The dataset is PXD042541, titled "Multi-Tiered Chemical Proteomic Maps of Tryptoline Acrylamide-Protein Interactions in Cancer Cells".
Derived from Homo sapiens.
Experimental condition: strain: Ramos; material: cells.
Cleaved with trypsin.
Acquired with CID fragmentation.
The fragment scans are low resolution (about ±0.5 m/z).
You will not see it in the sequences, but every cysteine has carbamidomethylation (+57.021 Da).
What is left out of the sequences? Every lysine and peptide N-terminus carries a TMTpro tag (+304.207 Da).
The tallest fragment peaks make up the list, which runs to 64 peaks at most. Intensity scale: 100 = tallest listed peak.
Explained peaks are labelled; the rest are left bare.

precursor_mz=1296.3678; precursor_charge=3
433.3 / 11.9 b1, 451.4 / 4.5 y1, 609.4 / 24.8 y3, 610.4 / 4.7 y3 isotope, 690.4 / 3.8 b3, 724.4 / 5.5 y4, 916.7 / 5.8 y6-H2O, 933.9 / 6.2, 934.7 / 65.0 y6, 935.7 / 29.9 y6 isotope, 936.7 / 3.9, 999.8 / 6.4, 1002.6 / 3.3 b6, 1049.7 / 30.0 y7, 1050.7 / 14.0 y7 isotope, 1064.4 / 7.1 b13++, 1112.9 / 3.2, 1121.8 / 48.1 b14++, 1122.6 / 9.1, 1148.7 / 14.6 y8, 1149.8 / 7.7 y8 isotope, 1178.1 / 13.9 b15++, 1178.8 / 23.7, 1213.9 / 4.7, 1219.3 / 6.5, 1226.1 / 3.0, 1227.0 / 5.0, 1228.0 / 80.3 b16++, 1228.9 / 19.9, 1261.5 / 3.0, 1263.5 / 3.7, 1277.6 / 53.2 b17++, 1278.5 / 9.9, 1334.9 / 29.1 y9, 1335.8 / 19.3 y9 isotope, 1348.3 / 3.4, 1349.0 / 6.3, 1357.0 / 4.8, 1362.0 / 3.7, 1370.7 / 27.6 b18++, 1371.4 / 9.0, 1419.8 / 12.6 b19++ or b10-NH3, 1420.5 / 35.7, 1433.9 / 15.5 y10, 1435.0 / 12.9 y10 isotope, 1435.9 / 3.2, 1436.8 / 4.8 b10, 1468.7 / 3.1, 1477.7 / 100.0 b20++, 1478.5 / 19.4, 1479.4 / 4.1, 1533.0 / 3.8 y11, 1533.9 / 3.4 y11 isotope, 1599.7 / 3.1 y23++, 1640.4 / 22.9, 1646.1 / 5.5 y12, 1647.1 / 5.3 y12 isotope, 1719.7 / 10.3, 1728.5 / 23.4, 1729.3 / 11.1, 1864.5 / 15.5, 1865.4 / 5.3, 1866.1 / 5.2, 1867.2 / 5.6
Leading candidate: QPCPSQYSAIKEEDLVVWVDPLDGTK
Certainty: 99%
Theoretical neutral mass: 3886.0644 Da; Error: +4.4 ppm; Explained intensity: 69%; Bond coverage: 15 of 25; From protein: 3'(2'),5'-bisphosphate nucleotidase 1 (BPNT1, O95861); Location: 98-123; Precursor neutral mass: 3886.082 Da; Residues whose order the peaks leave open: P2-C3, P4-Q6, Y7-I10, K11-E13, P21-L22, G24-T25